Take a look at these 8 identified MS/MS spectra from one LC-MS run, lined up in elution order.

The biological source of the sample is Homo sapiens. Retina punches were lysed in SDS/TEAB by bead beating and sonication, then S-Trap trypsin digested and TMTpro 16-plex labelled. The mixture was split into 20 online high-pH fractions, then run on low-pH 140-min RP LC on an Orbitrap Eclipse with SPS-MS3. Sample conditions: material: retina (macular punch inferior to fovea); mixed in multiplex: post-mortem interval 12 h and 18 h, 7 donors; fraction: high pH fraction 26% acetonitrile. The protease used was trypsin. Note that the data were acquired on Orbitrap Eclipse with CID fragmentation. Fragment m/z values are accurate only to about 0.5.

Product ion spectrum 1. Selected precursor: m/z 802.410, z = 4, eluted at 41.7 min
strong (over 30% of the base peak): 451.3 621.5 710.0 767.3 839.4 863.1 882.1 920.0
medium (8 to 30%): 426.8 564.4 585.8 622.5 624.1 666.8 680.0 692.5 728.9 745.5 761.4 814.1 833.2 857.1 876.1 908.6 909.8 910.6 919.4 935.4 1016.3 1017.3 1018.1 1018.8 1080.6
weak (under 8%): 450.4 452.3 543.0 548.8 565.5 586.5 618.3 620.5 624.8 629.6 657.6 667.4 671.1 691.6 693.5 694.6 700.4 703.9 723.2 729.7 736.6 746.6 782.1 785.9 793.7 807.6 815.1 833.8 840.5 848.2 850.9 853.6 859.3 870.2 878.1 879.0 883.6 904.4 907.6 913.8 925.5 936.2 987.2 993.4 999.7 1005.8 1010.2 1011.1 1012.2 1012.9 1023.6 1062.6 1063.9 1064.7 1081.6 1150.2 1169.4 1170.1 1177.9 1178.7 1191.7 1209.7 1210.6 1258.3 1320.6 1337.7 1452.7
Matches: {"[TMTpro]-K[TMTpro]DQGGYTMHQDQEGDTDAGLK[TMTpro]": 0.99}
Share of listed intensity explained: 67%; Bond coverage: 15 of 20; Order not fixed by the main ion series: K1-D2, Q3-T7
Explained peaks: b2++ 426.8, y1 451.3, y1 isotope 452.3, y2 564.4, y2 isotope 565.5, b10+++ 585.8, y3 621.5, y3 isotope 622.5, b11+++ 624.1, b12+++ 666.8, b7++ 680.0, y4 692.5, y4 isotope 693.5, b13+++ 710.0, b14+++ 728.9, b8++ 745.5, b15+++ 767.3, y5 807.6, b9++ 814.1, b17+++ 839.4, b18+++ 863.1, b10++ 878.1, b19+++ 882.1, y6 908.6, b11++ 935.4, b12++ 999.7, y7 1023.6, y8 1080.6, y8 isotope 1081.6, b15++ 1150.2, y9 1209.7, y9 isotope 1210.6, y10 1337.7, y11 1452.7

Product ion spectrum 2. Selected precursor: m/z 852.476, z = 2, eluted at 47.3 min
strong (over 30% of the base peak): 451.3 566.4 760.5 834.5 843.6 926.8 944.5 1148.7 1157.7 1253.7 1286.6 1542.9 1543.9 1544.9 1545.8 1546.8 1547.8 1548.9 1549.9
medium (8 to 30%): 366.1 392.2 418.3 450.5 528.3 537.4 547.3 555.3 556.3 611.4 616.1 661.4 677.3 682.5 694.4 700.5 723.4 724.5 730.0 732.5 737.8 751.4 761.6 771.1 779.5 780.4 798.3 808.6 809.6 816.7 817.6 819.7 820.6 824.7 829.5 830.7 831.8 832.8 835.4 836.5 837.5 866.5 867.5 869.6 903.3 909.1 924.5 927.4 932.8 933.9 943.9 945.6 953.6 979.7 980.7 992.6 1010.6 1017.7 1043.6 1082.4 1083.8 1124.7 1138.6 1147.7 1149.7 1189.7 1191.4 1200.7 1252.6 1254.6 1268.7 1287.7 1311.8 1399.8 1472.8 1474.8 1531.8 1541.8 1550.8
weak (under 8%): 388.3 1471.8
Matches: {"[TMTpro]-IENVSYQDK[TMTpro]": 0.99}
Share of listed intensity explained: 34%; Bond coverage: 7 of 8; Order not fixed by the main ion series: S5-Y6
Explained peaks: b1 418.3, y1 451.3, b2 547.3, y2 566.4, b3 661.4, y3 694.4, b4 760.5, b4 isotope 761.6, b5-H2O 829.5, precursor-H2O++ 843.6, y5 944.5, y5 isotope 945.6, b6-H2O 992.6, b6 1010.6, y6 1043.6, b7 1138.6, y7 1157.7, b8 1253.7, b8 isotope 1254.6, y8-H2O 1268.7, y8 1286.6, y8 isotope 1287.7

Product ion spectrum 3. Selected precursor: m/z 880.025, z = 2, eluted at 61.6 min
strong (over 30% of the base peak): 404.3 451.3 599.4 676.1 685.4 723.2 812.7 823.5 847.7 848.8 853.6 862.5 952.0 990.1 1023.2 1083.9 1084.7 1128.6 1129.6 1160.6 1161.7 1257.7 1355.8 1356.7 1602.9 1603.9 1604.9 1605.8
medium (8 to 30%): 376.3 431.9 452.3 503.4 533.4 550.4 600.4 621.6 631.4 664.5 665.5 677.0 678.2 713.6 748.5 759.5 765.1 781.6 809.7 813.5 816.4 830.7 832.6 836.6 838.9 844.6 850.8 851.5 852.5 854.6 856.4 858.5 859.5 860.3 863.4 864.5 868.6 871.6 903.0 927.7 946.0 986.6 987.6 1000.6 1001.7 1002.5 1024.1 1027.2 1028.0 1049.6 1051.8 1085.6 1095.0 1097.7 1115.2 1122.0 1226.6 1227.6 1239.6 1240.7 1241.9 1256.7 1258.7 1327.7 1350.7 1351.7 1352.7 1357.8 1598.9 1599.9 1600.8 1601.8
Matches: {"[TMTpro]-VVQGATQGDVLVLR": 0.90}
Share of listed intensity explained: 16%; Bond coverage: 5 of 13; Order not fixed by the main ion series: G4-A5, T6-D9, V10-R14
Explained peaks: a1 376.3, b1 404.3, b2 503.4, y5 599.4, y5 isotope 600.4, b3 631.4, b5 759.5, a6 832.6, y9 1000.6, y11 1128.6, b9 1160.6, b9 isotope 1161.7, y12 1256.7, y13 1355.8

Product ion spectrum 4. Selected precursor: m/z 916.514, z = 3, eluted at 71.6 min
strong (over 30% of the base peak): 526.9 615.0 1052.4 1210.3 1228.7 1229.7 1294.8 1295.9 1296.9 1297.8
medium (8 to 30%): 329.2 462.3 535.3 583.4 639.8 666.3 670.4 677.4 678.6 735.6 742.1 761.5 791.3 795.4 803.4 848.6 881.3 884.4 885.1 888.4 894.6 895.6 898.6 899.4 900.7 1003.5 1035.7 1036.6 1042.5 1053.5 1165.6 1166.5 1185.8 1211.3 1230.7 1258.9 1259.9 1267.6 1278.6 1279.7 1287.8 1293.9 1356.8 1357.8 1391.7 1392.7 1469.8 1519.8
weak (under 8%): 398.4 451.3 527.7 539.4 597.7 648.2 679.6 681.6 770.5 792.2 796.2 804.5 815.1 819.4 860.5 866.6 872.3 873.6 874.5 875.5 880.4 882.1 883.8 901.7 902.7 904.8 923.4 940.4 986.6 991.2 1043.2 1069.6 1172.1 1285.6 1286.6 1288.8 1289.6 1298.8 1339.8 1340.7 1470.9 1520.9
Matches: {"[TMTpro]-TEMEQELLLQPQELK[TMTpro]PGR": 0.99}
Share of listed intensity explained: 47%; Bond coverage: 14 of 17; Order not fixed by the main ion series: T1-E2, P11-Q12, G17-R18
Explained peaks: y3 329.2, b6++ 526.9, b2 535.3, b7++ 583.4, y8++ 615.0, b3-H2O 648.2, b3 666.3, y10++ 735.6, y4 761.5, b4 795.4, y12++ 848.6, y5 874.5, b5 923.4, y6-NH3 986.6, y6 1003.5, b6 1052.4, b6 isotope 1053.5, b7 1165.6, b7 isotope 1166.5, b15++ 1210.3, y8 1228.7, y8 isotope 1229.7, b16++ 1258.9, b8 1278.6, b8 isotope 1279.7, y9-NH3 1339.8, y9-NH3 isotope 1340.7, y9 1356.8, y9 isotope 1357.8, b9 1391.7, b9 isotope 1392.7, y10 1469.8, y10 isotope 1470.9, b10 1519.8, b10 isotope 1520.9

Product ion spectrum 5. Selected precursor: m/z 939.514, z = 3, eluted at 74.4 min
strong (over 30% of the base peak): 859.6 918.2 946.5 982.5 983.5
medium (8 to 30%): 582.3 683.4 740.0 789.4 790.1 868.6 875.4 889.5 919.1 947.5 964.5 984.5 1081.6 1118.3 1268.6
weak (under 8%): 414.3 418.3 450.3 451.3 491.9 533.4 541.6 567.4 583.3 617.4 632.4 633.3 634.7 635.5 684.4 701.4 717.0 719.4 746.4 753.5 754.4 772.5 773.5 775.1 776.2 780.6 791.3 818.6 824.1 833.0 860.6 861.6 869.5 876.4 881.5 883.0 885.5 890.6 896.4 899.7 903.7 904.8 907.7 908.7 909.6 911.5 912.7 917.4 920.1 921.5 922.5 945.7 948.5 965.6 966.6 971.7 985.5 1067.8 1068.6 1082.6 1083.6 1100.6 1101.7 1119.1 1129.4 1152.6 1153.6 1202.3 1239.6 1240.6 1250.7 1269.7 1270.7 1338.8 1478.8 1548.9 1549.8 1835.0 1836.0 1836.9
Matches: {"[TMTpro]-LAQEEAPGPAPLVSAVPMATPAPAAR": 0.99}
Share of listed intensity explained: 65%; Bond coverage: 16 of 25; Order not fixed by the main ion series: A2-Q3, P7-A10, P11-L12, P21-A22, P23-R26
Explained peaks: b1 418.3, y10++ 491.9, y6 582.3, y6 isotope 583.3, b3 617.4, y7 683.4, y7 isotope 684.4, b12++ 740.0, b4 746.4, y8 754.4, y16++ 775.1, b13-H2O++ 780.6, b13++ 789.4, b14++ 833.0, b15++ 868.6, b5 875.4, b5 isotope 876.4, y9 885.5, b16++ 918.2, b6 946.5, b6 isotope 947.5, y10-H2O 964.5, y10 982.5, y10 isotope 983.5, b19++ 1067.8, y11 1081.6, b20++ 1118.3, y12 1152.6, y12 isotope 1153.6, b22++ 1202.3, y13 1239.6, b10 1268.6, b10 isotope 1269.7, y14 1338.8, b12 1478.8, y16 1548.9, y16 isotope 1549.8, b16 1835.0, b16 isotope 1836.0

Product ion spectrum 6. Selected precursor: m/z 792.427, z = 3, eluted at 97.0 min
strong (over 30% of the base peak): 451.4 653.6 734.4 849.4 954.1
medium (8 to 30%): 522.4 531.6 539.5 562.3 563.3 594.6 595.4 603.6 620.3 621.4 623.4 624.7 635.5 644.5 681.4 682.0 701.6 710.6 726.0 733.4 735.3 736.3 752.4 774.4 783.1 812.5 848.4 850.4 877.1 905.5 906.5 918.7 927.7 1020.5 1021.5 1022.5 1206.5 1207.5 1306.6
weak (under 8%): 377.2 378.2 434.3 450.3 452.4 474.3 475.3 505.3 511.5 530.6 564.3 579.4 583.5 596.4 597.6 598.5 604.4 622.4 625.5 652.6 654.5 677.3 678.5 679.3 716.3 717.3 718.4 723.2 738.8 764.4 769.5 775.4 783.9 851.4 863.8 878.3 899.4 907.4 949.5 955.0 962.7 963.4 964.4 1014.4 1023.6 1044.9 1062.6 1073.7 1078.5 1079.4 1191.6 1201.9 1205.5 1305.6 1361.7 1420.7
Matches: {"[TMTpro]-ELAMEALEGLDFETAK[TMTpro]": 0.99}
Share of listed intensity explained: 31%; Bond coverage: 10 of 15; Order not fixed by the main ion series: E1-A6
Explained peaks: y1 451.4, y1 isotope 452.4, y2 522.4, y3 623.4, b9++ 624.7, b10++ 681.4, y4-H2O 734.4, y4 752.4, b12++ 812.5, b13++ 877.1, y5 899.4, b14-H2O++ 918.7, b14++ 927.7, b6 949.5, b15-H2O++ 954.1, y6 1014.4, b7 1062.6, b8 1191.6, b10 1361.7

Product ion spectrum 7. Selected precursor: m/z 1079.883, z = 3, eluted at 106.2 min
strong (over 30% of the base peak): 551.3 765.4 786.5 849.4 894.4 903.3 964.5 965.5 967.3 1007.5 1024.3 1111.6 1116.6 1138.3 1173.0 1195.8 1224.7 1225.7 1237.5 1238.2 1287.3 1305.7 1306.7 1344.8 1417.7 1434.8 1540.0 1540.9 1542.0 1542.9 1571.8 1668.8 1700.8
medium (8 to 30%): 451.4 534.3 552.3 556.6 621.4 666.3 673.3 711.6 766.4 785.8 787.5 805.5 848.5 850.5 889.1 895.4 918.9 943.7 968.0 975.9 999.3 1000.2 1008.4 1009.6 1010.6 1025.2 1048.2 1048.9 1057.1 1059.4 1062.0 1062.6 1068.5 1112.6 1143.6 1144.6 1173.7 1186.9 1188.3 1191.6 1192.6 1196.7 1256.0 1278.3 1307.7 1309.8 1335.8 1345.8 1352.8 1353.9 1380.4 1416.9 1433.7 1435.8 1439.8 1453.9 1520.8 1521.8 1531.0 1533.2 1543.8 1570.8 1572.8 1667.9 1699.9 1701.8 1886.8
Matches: {"[TMTpro]-TGASIDDFIQSVEHQNIALEVDAFGTR": 0.99}
Share of listed intensity explained: 47%; Bond coverage: 19 of 26; Order not fixed by the main ion series: G2-A3, I5-D6, I17-A18, A23-R27
Explained peaks: b3 534.3, y5 551.3, y5 isotope 552.3, b4 621.4, y6 666.3, y7 765.4, y7 isotope 766.4, y14++ 785.8, b6 849.4, y8 894.4, y8 isotope 895.4, b14++ 903.3, y17++ 943.7, b7 964.5, b7 isotope 965.5, b15++ 967.3, y9 1007.5, y9 isotope 1008.4, b16++ 1024.3, b8 1111.6, b8 isotope 1112.6, b18++ 1116.6, b19++ 1173.0, y11 1191.6, b9 1224.7, b9 isotope 1225.7, b20++ 1237.5, y12 1305.7, y24++ or b10 1352.8, y26++ 1416.9, y13 1433.7, b11 1439.8, b12-H2O 1520.8, b12-NH3 1521.8, y14 1570.8, y14 isotope 1571.8, b13 1667.9, b13 isotope 1668.8, y15 1699.9

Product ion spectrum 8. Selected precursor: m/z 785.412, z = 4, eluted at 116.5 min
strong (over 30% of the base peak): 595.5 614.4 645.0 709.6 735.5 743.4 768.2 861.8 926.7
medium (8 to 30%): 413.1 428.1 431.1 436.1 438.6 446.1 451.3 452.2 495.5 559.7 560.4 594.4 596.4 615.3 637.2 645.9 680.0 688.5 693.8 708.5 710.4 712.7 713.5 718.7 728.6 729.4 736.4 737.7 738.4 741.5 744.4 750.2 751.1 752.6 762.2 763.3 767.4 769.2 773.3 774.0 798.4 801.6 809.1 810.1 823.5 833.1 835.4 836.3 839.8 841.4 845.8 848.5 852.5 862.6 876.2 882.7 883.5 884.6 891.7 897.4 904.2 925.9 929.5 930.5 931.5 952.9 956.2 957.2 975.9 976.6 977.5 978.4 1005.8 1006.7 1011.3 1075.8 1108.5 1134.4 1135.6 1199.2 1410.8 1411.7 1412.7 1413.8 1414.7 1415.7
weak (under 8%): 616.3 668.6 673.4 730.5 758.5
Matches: {"[TMTpro]-TQAAEALEAVEGAAFFVSLDAEPAGLTR": 0.99}
Share of listed intensity explained: 35%; Bond coverage: 14 of 27; Order not fixed by the main ion series: T1-L7, S18-L19, D20-A21, P23-A24, G25-R28
Explained peaks: y4 446.1, b9++ 595.5, y6 614.4, y6 isotope 615.3, b10++ 645.0, b11++ 709.6, y7 743.4, y7 isotope 744.4, y14++ 762.2, b14++ 809.1, y16++ 833.1, y17++ 861.8, b15++ 882.7, y9 929.5, y9 isotope 930.5, b16++ 956.2, b17++ 1005.8, y20++ 1011.3, y21++ 1075.8